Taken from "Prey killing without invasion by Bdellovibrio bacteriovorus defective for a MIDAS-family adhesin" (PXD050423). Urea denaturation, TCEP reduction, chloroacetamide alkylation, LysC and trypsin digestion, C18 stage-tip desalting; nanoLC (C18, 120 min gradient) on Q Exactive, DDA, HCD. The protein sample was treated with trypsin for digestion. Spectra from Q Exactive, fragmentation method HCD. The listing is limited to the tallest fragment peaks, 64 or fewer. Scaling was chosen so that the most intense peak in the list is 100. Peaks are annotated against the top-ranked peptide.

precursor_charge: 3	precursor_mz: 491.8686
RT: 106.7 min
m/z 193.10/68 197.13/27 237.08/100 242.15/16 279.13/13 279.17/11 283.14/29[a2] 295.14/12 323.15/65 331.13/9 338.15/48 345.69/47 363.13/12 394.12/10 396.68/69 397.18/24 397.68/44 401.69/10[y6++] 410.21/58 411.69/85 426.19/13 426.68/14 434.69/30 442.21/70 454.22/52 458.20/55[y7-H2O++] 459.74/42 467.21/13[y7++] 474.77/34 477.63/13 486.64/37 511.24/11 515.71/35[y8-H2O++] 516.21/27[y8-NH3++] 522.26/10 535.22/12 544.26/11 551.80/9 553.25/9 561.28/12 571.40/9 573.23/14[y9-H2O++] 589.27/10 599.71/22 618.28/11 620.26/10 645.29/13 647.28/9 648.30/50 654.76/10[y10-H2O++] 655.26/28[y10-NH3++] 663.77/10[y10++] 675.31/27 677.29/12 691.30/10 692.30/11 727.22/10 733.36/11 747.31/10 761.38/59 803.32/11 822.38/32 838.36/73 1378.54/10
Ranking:
  FYDDMFDELLK plus a calcium ion in place of two protons (+37.947 Da), site not determined (30%)
  something else (70%)